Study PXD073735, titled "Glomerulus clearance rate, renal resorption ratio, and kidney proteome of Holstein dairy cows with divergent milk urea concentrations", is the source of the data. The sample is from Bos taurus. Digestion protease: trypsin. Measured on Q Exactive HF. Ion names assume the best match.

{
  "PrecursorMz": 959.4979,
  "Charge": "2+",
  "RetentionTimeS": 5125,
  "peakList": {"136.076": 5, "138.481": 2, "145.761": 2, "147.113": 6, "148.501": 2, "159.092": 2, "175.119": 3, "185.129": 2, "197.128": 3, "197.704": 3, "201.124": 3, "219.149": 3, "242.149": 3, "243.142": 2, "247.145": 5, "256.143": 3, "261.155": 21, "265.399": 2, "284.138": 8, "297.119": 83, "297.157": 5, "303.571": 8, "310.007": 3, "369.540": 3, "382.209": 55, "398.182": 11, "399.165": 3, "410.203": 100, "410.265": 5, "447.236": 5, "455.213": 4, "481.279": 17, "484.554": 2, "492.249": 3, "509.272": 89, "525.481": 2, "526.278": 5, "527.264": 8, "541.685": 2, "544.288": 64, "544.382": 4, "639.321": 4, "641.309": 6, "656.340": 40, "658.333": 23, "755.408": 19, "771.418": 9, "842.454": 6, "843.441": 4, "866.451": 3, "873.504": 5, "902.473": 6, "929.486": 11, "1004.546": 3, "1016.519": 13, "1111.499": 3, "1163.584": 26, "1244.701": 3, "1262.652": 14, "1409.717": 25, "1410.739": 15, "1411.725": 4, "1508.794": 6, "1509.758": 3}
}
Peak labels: y1 +K at 147.113, y2 +N at 261.155, y3 +W at 447.236, y4 +P at 544.288, y5 +N at 658.333, y6 +L at 771.418, y7 +A at 842.454, y8 +S at 929.486, y9 +S at 1016.519, y10 +F at 1163.584, y11 +V at 1262.652, y12 +F at 1409.717, y13 +V at 1508.794, b3 +[Gln->pyro-Glu]-QGQ at 297.119, b4 +I at 410.203, b5 +V at 509.272, b6 +F at 656.340, b7 +V at 755.408, b8 +F at 902.473, y4-H2O at 526.278, y4-NH3 at 527.264, y5-NH3 at 641.309, b5-NH3 at 492.249, a4 at 382.209, a5 at 481.279, internal-AL at 185.129, internal-VF-CO at 219.149, internal-QI at 242.149, internal-VF at 247.145, internal-PW-CO at 256.143, internal-PW at 284.138, internal-NPW at 398.182, Imm-W at 159.092
ID: [Gln->pyro-Glu]-QGQIVFVFSSALNPWNK (prob. 0.99)
Monoisotopic mass: 1916.9785 Da | Share of listed intensity explained: 86% | Bond coverage: 14 of 16 | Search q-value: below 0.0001 | Protein match: 4-hydroxyphenylpyruvate dioxygenase (HPD, Q5EA20) | Residues: 64-80 | Protein's organism: Bos taurus | Measured neutral mass: 1916.981 Da | Order not fixed by the main ion series: Q1-Q3